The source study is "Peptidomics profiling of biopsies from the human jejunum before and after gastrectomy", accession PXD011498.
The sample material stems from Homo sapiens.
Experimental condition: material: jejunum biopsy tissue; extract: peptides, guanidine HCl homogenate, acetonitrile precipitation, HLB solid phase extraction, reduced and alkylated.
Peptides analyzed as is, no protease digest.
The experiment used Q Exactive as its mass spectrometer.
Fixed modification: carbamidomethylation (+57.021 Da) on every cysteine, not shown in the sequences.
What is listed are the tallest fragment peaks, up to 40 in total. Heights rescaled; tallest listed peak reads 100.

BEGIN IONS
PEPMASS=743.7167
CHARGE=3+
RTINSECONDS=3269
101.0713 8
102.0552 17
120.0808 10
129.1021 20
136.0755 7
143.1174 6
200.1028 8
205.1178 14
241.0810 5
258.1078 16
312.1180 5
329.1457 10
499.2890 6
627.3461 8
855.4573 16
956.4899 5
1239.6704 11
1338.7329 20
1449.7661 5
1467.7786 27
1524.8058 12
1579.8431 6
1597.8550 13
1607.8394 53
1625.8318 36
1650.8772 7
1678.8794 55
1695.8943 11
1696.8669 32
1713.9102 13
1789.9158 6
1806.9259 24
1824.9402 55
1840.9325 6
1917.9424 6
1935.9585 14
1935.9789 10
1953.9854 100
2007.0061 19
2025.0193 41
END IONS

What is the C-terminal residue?
S, that is, serine.

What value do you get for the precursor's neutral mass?
First m/z − 1.00728, then × 3: 2228.128 Da.

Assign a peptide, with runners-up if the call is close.
(+42.01)-ASKGLQDLKQQVEGTAQEAVS
Match confidence: probable, 95%
Runners-up: none in contention

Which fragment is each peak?
b(18) 1953.99 | b(16)-18 1678.88 | b(17) 1824.94 | b(15)-18 1607.84 | b(19) 2025.02 | b(15) 1625.83 | b(13) 1467.78 | b(17)-18 1806.93 | b(12) 1338.73 | b(19)-18 2007.01 | Imm-E 102.06 | b(8) 855.46 | int(QE) 258.11 | y(2) 205.12 | a(15) 1597.86 | b(14) 1524.81 | b(11) 1239.67 | b(18)-18 1935.98 | int(AQE) 329.15 | Imm-Q 101.07 | int(AQ) 200.10 | b(6) 627.35 | b(5) 499.29 | b(13)-18 1449.77

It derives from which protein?
Adipogenesis regulatory factor (ADIRF, Q15847), residues 2 to 22.

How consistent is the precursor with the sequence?
Compared with the calculated m/z (743.7168), the error amounts to -0.1 ppm.